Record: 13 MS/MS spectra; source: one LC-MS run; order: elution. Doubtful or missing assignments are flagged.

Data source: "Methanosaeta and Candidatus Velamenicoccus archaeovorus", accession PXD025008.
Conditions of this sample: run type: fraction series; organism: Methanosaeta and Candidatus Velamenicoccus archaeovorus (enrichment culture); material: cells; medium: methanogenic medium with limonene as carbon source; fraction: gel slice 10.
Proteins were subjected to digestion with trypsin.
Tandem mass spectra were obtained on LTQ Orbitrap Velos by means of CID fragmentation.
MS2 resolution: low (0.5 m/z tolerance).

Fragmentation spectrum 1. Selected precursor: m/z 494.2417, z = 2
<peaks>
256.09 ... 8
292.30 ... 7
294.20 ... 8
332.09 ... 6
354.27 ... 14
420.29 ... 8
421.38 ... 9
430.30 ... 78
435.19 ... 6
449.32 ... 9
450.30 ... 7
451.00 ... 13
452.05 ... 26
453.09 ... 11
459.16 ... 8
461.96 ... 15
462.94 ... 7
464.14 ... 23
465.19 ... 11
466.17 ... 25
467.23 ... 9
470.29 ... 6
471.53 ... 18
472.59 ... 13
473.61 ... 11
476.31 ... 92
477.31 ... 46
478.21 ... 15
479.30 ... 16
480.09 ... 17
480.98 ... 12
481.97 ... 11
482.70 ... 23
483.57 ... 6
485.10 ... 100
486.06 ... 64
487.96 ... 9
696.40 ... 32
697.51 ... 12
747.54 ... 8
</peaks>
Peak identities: 696.40: y5 | 292.30: b2 | 485.10: prec-H2O^2 | 697.51: y5 isotope
Peptide: YKYEQEK
Confidence: 65%
Other possibilities: none
Measured neutral mass: 986.469 Da

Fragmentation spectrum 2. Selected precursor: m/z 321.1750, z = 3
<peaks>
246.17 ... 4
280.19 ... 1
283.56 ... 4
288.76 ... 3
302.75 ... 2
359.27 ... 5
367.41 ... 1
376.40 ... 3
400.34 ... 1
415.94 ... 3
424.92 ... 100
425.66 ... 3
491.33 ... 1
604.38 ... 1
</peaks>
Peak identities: 376.40: y6^2 | 424.92: y7^2 | 415.94: y7-H2O^2
Peptide: IPEGDKFR
Confidence: 90%
Other possibilities: none
Modifications: none | Formula: C43H68N12O13 | Measured neutral mass: 960.503 Da

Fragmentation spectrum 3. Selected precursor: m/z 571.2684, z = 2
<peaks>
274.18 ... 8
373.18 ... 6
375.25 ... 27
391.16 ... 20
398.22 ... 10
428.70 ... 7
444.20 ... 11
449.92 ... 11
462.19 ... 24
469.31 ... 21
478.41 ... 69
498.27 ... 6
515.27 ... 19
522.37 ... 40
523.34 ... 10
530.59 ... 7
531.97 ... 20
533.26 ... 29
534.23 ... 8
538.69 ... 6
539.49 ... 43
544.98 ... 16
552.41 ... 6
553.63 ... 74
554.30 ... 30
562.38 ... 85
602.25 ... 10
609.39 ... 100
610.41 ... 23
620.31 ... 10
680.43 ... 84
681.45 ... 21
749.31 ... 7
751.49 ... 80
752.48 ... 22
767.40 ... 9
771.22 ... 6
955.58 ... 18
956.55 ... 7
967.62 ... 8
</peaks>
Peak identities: 274.18: y2 | 375.25: y3 | 522.37: y4 | 609.39: y5 | 680.43: y6 | 751.49: y7 | 449.92: y8^2 | 955.58: y9 | 478.41: y9^2 | 391.16: b4 | 462.19: b5 | 533.26: b6 | 620.31: b7 | 767.40: b8 | 967.62: b10 | 469.31: y9-H2O^2 | 373.18: b4-H2O | 444.20: b5-H2O | 515.27: b6-H2O | 602.25: b7-H2O | 749.31: b8-H2O | 562.38: prec-H2O^2 | 523.34: y4 isotope | 534.23: b6 isotope | 610.41: y5 isotope | 681.45: y6 isotope | 752.48: y7 isotope | 956.55: y9 isotope
Peptide: GEGM[Oxidation]AASFTVR
Confidence: 99%
Other possibilities: none
Modifications: oxidation on M4 | Formula: C47H76N14O17S | Measured neutral mass: 1140.522 Da

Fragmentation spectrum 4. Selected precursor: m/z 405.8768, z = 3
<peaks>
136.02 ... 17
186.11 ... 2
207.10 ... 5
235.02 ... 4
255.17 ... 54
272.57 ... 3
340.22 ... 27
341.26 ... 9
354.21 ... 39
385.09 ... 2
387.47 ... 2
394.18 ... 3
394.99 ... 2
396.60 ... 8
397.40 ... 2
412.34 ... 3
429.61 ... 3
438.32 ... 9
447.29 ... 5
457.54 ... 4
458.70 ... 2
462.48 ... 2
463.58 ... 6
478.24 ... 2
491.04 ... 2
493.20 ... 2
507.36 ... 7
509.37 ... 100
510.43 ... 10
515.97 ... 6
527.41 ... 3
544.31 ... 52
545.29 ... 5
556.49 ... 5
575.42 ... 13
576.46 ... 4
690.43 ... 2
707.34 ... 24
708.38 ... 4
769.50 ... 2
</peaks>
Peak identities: 341.26: y3 | 412.34: y4 | 509.37: y5 | 255.17: y5^2 | 769.50: y7 | 515.97: y9^2 | 186.11: b2 | 447.29: b4 | 544.31: b5 | 707.34: b6 | 354.21: b6^2 | 438.32: b8^2 | 136.02: imm. Y | 510.43: y5 isotope | 545.29: b5 isotope | 708.38: b6 isotope
Peptide: NANFPYPAPPK
Confidence: 99%
Other possibilities: none
Modifications: none | Formula: C58H82N14O15 | Measured neutral mass: 1214.609 Da

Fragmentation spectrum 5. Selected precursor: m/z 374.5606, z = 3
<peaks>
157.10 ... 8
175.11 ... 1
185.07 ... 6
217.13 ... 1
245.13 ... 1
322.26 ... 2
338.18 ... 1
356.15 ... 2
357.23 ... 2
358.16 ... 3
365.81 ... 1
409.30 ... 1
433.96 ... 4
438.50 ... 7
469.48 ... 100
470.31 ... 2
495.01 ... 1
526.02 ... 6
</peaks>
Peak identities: 433.96: y7^2 | 469.48: y8^2 | 526.02: y9^2 | 185.07: b2 | 157.10: a2
Peptide: ALALEQLVHK
Confidence: 90%
Other possibilities: none
Modifications: none | Formula: C51H88N14O14 | Measured neutral mass: 1120.660 Da

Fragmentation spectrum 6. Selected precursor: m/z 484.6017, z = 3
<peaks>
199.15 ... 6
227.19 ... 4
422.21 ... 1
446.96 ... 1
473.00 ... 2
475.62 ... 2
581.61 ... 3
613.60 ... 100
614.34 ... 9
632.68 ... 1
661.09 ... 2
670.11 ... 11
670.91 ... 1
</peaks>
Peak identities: 613.60: y10^2 | 670.11: y11^2 | 227.19: b2 | 199.15: a2
Peptide: LIGM[Oxidation]FTEKDILR
Confidence: 60%
Other possibilities: none
Measured neutral mass: 1450.783 Da

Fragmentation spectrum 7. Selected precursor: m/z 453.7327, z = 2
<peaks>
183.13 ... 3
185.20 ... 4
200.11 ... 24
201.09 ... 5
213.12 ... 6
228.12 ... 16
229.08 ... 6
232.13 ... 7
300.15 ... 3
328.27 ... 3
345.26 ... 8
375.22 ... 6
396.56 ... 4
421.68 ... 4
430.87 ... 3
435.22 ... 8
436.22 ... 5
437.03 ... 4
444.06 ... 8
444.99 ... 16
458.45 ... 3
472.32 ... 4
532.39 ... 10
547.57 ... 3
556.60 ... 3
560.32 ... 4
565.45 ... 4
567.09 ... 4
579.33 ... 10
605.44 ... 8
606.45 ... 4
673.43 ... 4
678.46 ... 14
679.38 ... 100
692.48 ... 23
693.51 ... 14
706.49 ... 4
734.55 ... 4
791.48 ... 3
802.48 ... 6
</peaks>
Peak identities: 232.13: y2 | 532.39: y4 | 679.38: y5 | 228.12: b2 | 375.22: b3 | 472.32: b4-NH3 | 200.11: a2 | 444.99: prec-H2O^2
Peptide: NIFNWGR
Confidence: 90%
Other possibilities: none
Modifications: none | Formula: C42H59N13O10 | Measured neutral mass: 905.451 Da

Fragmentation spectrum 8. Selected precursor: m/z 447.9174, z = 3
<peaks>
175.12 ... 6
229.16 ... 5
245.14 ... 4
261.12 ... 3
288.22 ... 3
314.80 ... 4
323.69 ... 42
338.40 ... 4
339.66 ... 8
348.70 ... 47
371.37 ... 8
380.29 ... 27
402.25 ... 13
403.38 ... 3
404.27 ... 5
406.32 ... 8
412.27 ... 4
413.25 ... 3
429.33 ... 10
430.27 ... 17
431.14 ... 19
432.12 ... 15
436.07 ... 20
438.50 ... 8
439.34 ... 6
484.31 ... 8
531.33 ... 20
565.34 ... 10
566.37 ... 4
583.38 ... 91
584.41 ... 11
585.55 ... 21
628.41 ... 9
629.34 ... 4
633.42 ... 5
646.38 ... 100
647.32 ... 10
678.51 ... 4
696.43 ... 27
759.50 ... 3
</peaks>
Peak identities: 175.12: y1 | 288.22: y2 | 402.25: y3 | 531.33: y4 | 646.38: y5 | 323.69: y5^2 | 759.50: y6 | 380.29: y6^2 | 484.31: b4 | 583.38: b5 | 696.43: b6 | 348.70: b6^2 | 406.32: b7^2 | 314.80: y5-H2O^2 | 371.37: y6-H2O^2 | 565.34: b5-H2O | 678.51: b6-H2O | 403.38: y3 isotope | 647.32: y5 isotope
Peptide: QLIEVIDENIR
Confidence: 99%
Other possibilities: none
Modifications: none | Formula: C58H100N16O20 | Measured neutral mass: 1340.730 Da

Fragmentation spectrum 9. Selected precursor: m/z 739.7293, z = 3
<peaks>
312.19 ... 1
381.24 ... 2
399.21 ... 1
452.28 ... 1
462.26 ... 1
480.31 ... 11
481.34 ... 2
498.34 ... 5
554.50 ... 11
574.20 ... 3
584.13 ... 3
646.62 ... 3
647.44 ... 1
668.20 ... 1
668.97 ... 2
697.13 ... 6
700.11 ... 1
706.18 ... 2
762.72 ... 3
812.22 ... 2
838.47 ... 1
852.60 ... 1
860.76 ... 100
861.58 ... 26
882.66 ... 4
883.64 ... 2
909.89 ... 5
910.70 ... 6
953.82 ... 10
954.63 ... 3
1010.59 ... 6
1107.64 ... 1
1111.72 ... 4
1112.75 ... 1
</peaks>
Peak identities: 882.66: y9 | 584.13: y11^2 | 697.13: y13^2 | 762.72: y14^2 | 812.22: y15^2 | 860.76: y16^2 | 574.20: y16^3 | 909.89: y17^2 | 953.82: y18^2 | 498.34: b5 | 381.24: b4-H2O | 480.31: b5-H2O | 481.34: b5-H2O isotope | 883.64: y9 isotope
Peptide: TPLSVPVMPEFHPVQTPAAAK
Confidence: 90%
Other possibilities: none
Modifications: none | Formula: C102H161N25O28S | Measured neutral mass: 2216.166 Da

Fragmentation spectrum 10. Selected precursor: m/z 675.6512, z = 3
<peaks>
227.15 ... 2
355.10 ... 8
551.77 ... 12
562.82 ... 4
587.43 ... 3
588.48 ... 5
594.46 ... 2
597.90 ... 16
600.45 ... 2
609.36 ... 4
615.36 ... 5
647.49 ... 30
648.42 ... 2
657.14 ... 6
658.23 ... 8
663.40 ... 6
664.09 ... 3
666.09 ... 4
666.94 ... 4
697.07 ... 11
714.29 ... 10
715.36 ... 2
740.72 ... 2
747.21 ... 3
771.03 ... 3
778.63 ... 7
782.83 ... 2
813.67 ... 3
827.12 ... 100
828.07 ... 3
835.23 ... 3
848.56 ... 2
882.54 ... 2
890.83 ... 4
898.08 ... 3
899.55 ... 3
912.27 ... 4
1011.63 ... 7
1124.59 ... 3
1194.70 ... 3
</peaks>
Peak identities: 1194.70: y10 | 597.90: y10^2 | 827.12: y14^2 | 551.77: y14^3 | 890.83: y15^2 | 227.15: b2-H2O | 355.10: b3-H2O | 647.49: y11^2 or b11^2 | 697.07: y12^2 or b12^2 | 714.29: b6-H2O or y6-H2O
Peptide: EDQPYVVPMSFVYHEGK
Confidence: 90%
Other possibilities: none
Modifications: none | Formula: C93H133N21O28S | Measured neutral mass: 2023.932 Da

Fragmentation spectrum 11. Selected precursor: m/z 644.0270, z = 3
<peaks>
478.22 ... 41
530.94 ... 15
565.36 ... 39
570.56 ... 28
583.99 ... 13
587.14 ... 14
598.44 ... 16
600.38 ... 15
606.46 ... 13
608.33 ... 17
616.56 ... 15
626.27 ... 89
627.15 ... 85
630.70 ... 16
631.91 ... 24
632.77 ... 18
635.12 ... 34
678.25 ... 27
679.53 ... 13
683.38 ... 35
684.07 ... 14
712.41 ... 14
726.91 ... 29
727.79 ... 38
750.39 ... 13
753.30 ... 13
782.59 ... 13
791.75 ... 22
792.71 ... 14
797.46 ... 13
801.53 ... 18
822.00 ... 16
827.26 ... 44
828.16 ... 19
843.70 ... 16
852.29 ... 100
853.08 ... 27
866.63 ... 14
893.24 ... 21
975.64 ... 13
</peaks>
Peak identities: 478.22: y4 | 565.36: y5 | 678.25: y6 | 975.64: y9 | 801.53: y15^2 | 852.29: y16^2 | 570.56: b11^2 | 683.38: b13^2 | 726.91: b14^2 | 827.26: b16^2
Peptide: NITSAQQLVALILSEAMK
Confidence: 90%
Other possibilities: none
Modifications: none | Formula: C84H148N22O27S | Measured neutral mass: 1929.059 Da

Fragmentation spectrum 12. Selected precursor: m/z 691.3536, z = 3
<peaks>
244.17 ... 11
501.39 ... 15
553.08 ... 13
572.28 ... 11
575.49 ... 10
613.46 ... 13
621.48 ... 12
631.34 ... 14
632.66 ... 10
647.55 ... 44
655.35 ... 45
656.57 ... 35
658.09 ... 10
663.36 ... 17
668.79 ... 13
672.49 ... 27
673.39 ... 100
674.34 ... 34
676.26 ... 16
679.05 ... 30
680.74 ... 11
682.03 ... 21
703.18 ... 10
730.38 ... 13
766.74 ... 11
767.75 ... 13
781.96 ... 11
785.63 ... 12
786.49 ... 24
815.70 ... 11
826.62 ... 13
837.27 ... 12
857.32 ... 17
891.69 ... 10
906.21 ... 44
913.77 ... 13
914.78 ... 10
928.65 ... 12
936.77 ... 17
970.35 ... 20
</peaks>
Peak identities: 244.17: y2 | 936.77: y17^2 | 572.28: b6 | 673.39: b7 | 655.35: b7-H2O | 906.21: b17-H2O^2 | 501.39: y5 or b5 | 786.49: y14^2 or b14^2 | 674.34: b7 isotope
Peptide: SLQDGATEILDEWLGSIPK
Confidence: 80%
Other possibilities: none
Measured neutral mass: 2071.039 Da

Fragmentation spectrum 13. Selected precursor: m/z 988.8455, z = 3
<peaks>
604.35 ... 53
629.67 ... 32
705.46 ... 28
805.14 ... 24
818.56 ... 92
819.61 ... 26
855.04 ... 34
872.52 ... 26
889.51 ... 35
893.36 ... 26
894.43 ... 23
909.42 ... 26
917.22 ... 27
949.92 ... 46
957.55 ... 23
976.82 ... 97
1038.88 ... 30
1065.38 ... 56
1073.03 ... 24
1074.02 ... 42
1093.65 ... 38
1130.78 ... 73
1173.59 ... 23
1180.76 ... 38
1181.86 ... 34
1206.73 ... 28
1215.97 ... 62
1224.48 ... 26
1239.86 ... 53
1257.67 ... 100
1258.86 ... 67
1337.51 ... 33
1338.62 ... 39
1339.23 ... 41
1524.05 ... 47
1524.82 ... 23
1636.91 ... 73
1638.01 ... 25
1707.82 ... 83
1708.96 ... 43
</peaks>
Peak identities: 604.35: y5 | 705.46: y6 | 818.56: y7 | 889.51: y8 | 976.82: y9 | 1257.67: y12 | 629.67: y12^2 | 893.36: b8 | 1093.65: b10 | 1206.73: b11 | 1636.91: b15 | 1707.82: b16 | 1038.88: b20^2 | 1074.02: b21^2 | 1130.78: b22^2 | 1224.48: b24^2 | 1338.62: b26^2 | 872.52: y8-NH3 | 1065.38: b21-H2O^2 | 819.61: y7 isotope | 1258.86: y12 isotope | 1638.01: b15 isotope | 1708.96: b16 isotope
Peptide: IFSSTDLESLLMGELAPLASAITSDINR
Confidence: 90%
Other possibilities: none
Modifications: none | Formula: C129H214N32O45S | Measured neutral mass: 2963.515 Da